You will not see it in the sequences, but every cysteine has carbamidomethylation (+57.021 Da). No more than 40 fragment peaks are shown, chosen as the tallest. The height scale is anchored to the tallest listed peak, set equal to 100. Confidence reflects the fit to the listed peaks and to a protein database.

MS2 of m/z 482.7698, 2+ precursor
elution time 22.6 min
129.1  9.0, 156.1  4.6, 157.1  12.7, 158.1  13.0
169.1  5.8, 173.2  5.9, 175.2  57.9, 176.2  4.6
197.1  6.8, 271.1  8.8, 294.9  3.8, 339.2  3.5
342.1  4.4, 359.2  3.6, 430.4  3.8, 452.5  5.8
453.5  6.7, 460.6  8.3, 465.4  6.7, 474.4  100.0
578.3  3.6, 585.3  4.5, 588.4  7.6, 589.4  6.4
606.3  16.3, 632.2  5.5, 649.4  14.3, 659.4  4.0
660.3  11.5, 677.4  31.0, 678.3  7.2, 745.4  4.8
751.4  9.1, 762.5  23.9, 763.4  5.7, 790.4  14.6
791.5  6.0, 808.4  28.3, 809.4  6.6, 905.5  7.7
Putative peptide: RGYGTAALR
P(correct): 0.99
Next best: none close
Modifications: none | Chemical formula: C41H69N15O12 | Precursor error: +0.0 ppm | Intensity explained: 58% | Cleavages seen: 6 of 8 | Observed mass: 963.525 Da
Assignments: a1+ (129.1) | y1-H2O+ (157.1) | y1-NH3+ (158.1) | y1+ (175.2) | b2-NH3+ (197.1) | y2-NH3+ (271.1) | y4+ (430.4) | a6+ (578.3) | b6+ (606.3) | a7+ (649.4) | b7-H2O+ (659.4) | b7-NH3+ (660.3) | b7+ (677.4) | b7+ isotope (678.3) | y7+ (751.4) | a8+ (762.5) | b8+ (790.4) | b8+ isotope (791.5) | y8+ (808.4) | y8+ isotope (809.4)

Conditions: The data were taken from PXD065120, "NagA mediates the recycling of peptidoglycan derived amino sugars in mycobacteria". Material from Mycolicibacterium smegmatis was analysed. Experimental condition: material: whole cells; medium: Middlebrook 7H9; time: mid-exponential phase (OD600 0.8); genotype: nagA deletion mutant. Proteins were subjected to digestion with trypsin. The spectra were recorded on Orbitrap Fusion. MS2 resolution: low (0.5 m/z tolerance).